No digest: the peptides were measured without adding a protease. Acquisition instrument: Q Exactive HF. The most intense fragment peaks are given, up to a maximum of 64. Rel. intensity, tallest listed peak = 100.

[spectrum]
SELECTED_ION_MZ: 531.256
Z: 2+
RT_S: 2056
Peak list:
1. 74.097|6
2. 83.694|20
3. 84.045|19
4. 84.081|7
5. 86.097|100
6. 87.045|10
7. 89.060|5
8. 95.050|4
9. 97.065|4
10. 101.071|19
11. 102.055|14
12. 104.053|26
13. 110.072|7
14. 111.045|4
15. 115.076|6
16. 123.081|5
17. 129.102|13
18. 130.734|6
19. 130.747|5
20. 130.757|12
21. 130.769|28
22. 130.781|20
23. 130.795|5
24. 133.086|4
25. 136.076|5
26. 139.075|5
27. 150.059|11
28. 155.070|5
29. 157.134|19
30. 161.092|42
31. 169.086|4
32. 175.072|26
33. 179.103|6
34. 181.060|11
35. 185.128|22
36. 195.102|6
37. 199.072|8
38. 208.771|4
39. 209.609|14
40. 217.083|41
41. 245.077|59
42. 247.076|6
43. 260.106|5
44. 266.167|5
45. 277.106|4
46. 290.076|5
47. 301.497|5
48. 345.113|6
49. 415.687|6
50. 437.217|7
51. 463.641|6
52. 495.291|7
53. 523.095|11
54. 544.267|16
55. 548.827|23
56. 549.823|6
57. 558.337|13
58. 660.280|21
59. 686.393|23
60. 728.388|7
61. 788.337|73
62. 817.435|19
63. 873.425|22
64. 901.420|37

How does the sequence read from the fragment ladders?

For precursor m/z 531.256 and charge 2+: neutral mass 1060.497 Da.

The y series is read from the C-terminus and starts from water plus a proton (19.018):
y2 161.092: +142.074 = a gap consistent with A + A
y? 558.337: +397.245 = a stretch that the mass alone does not identify
y? 686.393: +128.056 = Q
y? 817.435: +131.042 = M
Delta mass, final y ion to intact peptide (MH+): 244.07 = a mass that would fit D + E, or M(+15.99) + P

b series read N-terminus first; origin at a proton (1.007):
b2 245.077: +244.070 = a mass that would fit D + E, or M(+15.99) + P
b? 660.280: +415.203 = a stretch that the mass alone does not identify
b? 788.337: +128.057 = Q
b? 901.420: +113.083 = L/I
(MH+ - H2O) less the final b ion: 142.07 = a gap consistent with A + A

Between the cleavages of b 660.280 and y 558.337, by the precursor mass: 156.11 = R

From these steps alone: [gap 244.070]MQRQL[gap 142.074]. Any L could be I.

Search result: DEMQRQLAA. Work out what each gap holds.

- DE: calculated 244.070, observed 244.070
- AA: calculated 142.074, observed 142.074
Whole peptide: calculated 1060.497 Da, measured 1060.497.

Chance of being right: 99%
Peak labels:
- y2, 161.092
- y5, 558.337
- y6, 686.393
- y7, 817.435
- b2, 245.077
- b5, 660.280
- b6, 788.337
- b7, 901.420
- a2, 217.083
- a7, 873.425
- int(LA-CO), 157.134
- int(LA), 185.128
- int(MQ), 260.106
- int(MQRQ), 544.267
- Imm-E-H2O, 84.045
- Imm-L/I, 86.097
- Imm-Q, 101.071
- Imm-E, 102.055
- Imm-M, 104.053